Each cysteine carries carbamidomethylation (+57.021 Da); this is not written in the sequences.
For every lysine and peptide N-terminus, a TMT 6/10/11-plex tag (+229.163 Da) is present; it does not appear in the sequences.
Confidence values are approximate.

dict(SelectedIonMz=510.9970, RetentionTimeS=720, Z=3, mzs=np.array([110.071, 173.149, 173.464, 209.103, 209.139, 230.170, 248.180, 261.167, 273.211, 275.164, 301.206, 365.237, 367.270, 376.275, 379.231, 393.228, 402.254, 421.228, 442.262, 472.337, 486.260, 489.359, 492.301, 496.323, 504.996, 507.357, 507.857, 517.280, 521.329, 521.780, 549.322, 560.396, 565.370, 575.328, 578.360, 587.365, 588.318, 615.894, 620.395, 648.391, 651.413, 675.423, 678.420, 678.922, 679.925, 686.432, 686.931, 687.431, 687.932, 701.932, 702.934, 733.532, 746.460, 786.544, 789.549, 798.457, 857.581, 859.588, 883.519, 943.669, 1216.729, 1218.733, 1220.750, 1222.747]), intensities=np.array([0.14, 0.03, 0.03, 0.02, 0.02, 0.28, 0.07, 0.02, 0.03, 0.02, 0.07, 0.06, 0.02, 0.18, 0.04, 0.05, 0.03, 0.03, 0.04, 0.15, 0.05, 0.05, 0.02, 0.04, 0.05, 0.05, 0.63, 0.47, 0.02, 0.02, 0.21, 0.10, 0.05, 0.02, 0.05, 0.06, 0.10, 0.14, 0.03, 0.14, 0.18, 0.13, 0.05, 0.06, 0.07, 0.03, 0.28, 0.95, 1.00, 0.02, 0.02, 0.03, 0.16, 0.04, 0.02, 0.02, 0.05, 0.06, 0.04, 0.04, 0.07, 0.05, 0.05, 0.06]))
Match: ATDAPIKK
Confidence in the match: 0.99
Lower-ranked matches: n/a
Modified residues: only the fixed ones
Calculated monoisotopic mass: 1529.9750 Da
Explained intensity: 33%
Backbone bonds with an ion: 6 of 7
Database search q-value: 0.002
Protein: Isocitrate dehydrogenase [NADP] (CTHT_0046180, G0S9K2)
Location: 65-72
Observed mass: 1529.969 Da
Peptide ends: one end was not made by the enzyme
Fragment ions: tag ion at 230.17 | a1 at 273.21 | b1 at 301.21 | y2++ at 367.27 | y1 at 376.28 | b2 at 402.25 | y4++ at 472.34 | precursor-H2O+++ at 505.00 | y5++ at 507.86 | b3 at 517.28 | y6++ at 565.37 | b7++ at 578.36 | b4 at 588.32 | y7++ at 615.89 | y2 at 733.53 | b6 at 798.46 | y4 at 943.67

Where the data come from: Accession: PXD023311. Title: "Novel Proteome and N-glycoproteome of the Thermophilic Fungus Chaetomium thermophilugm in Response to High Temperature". The sample originates from Thermochaetoides thermophila. Sample details: strain: CGMCC 3.17990; material: mycelium; medium: CCM medium; time: 3 days growth; temperature: 30, 50 and 55 °C mixed in one TMT set; fraction: 11. Cleavage enzyme: trypsin. MS/MS on Q Exactive Plus, fragmentation by HCD.